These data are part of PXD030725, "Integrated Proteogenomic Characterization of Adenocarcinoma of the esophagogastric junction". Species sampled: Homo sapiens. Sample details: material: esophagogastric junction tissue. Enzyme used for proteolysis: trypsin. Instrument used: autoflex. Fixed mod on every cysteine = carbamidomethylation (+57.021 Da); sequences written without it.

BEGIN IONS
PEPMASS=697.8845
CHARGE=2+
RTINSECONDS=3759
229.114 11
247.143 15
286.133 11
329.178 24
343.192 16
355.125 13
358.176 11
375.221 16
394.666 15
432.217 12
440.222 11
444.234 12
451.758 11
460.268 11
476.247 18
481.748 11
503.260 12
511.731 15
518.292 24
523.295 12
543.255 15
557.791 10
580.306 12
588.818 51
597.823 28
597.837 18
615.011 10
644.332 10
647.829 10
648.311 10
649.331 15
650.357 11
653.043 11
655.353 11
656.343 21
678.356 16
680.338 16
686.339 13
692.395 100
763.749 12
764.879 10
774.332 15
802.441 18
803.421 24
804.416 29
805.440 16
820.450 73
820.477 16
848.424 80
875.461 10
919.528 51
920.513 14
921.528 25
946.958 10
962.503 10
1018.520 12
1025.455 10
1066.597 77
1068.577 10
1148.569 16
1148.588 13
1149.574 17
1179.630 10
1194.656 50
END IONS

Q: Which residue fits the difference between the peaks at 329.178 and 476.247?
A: Difference 147.069, in line with phenylalanine (F) (residue mass 147.068).

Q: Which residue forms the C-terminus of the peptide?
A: K, lysine.

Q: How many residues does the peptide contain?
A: The peptide is 12 residues long.

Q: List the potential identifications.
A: TVQFVQGIFVEK - high, 99%

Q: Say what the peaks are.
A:
247.14	internal FV
329.18	b3
375.22	y3
451.76	y8-NH3++
460.27	y8++
476.25	b4
503.26	internal QFVQ
588.82	y10-H2O++
597.82	y10++
686.34	b6-NH3
692.40	y6
802.44	y7-H2O
803.42	y7-NH3
820.45	y7
919.53	y8
1066.60	y9
1194.66	y10

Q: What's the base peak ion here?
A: The ion y6 accounts for m/z 692.395: the last 6 residues (GIFVEK), charge 1+.